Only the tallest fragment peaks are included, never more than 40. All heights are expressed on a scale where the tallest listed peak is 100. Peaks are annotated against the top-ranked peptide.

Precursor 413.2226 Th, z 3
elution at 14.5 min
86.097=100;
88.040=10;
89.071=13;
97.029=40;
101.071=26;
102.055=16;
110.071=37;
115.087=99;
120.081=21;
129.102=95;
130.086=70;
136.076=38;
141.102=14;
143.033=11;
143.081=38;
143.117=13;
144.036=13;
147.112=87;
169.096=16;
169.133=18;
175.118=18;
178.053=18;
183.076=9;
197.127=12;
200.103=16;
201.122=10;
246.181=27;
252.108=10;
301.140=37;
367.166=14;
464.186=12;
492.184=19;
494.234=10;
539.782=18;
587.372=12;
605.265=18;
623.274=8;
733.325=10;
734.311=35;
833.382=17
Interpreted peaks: y1 147.11, y2 246.18, y5 587.37, b2 143.08, y1-H2O 129.10, y1-NH3 130.09, y9-NH3++ 539.78, a2 115.09, int(AQ) 200.10, int(NH) 252.11, int(ENHL) 494.23, immonium L/I 86.10, immonium Q 101.07, immonium E 102.06, immonium H 110.07
Peptide candidates:
  AAQENHLEVVK, medium, 80%
  anything else, very low, 20%
Neutral mass: 1236.646 Da

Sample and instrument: Peptides were generated by digestion with trypsin. Spectra were recorded on Q Exactive HF using HCD fragmentation.